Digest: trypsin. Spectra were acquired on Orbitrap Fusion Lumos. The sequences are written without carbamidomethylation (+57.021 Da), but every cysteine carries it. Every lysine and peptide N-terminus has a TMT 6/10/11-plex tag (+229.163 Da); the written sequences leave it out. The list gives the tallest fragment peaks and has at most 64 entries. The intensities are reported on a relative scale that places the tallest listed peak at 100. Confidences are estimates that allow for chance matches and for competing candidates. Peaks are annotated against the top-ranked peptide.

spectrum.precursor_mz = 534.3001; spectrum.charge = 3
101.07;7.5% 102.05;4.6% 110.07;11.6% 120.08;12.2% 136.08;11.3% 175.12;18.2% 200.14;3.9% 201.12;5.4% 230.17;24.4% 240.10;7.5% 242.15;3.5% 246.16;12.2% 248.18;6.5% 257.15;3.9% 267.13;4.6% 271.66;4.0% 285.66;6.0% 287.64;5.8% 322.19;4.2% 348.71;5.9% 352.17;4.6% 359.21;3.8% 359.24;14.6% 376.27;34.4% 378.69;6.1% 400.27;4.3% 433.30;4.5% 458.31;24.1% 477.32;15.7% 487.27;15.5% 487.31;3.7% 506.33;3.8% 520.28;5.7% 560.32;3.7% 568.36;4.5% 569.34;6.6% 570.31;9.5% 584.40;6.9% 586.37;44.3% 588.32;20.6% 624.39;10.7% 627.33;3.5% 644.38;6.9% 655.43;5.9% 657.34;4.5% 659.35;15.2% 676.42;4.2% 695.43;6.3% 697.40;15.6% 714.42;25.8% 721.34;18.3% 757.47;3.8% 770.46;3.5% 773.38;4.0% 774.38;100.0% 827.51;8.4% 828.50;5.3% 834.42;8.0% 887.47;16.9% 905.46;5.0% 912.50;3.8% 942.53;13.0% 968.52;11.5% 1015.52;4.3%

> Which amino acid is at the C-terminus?
Arginine, written R.

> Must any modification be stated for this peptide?
Negative.

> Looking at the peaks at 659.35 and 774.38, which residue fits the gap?
Here the gap is 115.03, a match for aspartate (D) with its residue mass of 115.03.

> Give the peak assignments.
immonium Q: 101.07
immonium E: 102.05
y1: 175.12
cleaved tag: 230.17
internal LQ: 242.15
y2: 246.16
b1: 359.21
y3: 359.24
y4: 458.31
b2: 487.27
a3: 560.32
y5-17: 569.34
b3-18: 570.31
y5: 586.37
b3: 588.32
b4: 659.35
y6-17: 697.40
y6: 714.42
b5: 774.38
y7: 827.51
b6: 887.47
y8: 942.53
b7: 1015.52

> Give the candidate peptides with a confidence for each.
EQTADLQQVLAR [almost certain]

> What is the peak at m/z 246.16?
Peak m/z 246.16 -> y2: the last 2 residues (AR), charge 1+.

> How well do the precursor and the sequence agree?
The deviation from the calculated m/z of 534.3001 is +0.1 ppm.

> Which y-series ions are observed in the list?
y1, y2, y3, y4, y5, y6, y7 and y8.

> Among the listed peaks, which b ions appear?
b1, b2, b3, b4, b5, b6 and b7.